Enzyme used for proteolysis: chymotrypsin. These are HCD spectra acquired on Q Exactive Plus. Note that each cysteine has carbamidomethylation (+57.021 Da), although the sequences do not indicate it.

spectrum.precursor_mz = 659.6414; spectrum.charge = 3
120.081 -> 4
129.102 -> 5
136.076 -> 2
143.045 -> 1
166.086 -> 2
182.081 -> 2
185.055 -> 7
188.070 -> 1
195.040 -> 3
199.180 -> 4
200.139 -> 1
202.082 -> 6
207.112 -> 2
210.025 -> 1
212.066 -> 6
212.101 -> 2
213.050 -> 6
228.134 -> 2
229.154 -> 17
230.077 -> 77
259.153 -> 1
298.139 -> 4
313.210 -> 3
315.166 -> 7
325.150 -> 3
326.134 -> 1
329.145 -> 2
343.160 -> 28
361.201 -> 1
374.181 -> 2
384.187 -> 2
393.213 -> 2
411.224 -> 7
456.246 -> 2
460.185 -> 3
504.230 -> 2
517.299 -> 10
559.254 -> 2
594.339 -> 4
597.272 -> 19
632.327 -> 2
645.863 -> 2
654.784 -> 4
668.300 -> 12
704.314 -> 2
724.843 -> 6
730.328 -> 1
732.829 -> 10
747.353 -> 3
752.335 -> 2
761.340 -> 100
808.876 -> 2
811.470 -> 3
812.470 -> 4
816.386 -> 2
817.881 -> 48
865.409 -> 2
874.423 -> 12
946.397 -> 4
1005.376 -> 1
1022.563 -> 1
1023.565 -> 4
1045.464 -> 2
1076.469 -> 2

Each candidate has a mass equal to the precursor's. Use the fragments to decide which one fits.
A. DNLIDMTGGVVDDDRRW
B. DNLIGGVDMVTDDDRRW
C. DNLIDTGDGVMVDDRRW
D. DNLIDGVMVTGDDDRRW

B, i.e. DNLIGGVDMVTDDDRRW.

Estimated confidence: 99%
Peak labels: 761.340 = y13²⁺, 230.077 = b2, 817.881 = y14²⁺, 343.160 = b3, 597.272 = y9²⁺, 874.423 = y15²⁺, 732.829 = y12²⁺, 517.299 = y3, 315.166 = a3, 202.082 = a2, 213.050 = b2-NH3, 212.066 = b2-H2O, 946.397 = y7-NH3, 654.784 = y10²⁺, 747.353 = y5, 313.210 = RR internal, 325.150 = b3-H2O, 632.327 = y4, 752.335 = y13-H2O²⁺, 329.145 = GGVD internal, 704.314 = y11²⁺, 374.181 = y5²⁺, 1045.464 = y8-NH3, 228.134 = NL internal, 456.246 = b4, 730.328 = y5-NH3, 326.134 = b3-NH3, 361.201 = y2, 200.139 = NL-CO internal, 259.153 = y3²⁺